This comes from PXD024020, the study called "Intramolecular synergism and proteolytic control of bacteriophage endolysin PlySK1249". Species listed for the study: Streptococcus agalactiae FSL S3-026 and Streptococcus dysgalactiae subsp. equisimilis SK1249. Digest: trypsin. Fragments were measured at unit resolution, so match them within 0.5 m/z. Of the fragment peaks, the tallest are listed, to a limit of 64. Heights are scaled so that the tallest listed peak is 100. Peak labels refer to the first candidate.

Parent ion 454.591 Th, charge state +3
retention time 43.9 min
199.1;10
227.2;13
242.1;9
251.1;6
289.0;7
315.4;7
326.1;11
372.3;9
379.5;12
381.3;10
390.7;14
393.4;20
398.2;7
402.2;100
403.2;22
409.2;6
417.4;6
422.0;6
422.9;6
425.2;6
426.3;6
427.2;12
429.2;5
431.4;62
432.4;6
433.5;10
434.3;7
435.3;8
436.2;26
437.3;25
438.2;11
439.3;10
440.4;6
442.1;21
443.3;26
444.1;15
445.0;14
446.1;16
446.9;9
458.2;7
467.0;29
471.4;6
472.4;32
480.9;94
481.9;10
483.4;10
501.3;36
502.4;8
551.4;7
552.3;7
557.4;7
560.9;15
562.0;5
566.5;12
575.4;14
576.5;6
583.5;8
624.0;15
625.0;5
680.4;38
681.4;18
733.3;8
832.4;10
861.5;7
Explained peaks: 242.1: b2, 289.0: y2, 315.4: y5(2+), 372.3: y6(2+), 402.2: y3, 403.2: y3 iso1, 431.4: b7(2+), 480.9: b8(2+), 483.4: y4-H2O, 501.3: y4, 502.4: y4 iso1, 560.9: y9(2+), 733.3: b6, 861.5: b7
Peptide: IKVDYNQVINR (almost certain)
Matched intensity: 40%; Bonds covered: 6 of 10; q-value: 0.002; Measured neutral mass: 1360.751 Da; Residues the ladder does not order: I1-K2, V3-Y5, N10-R11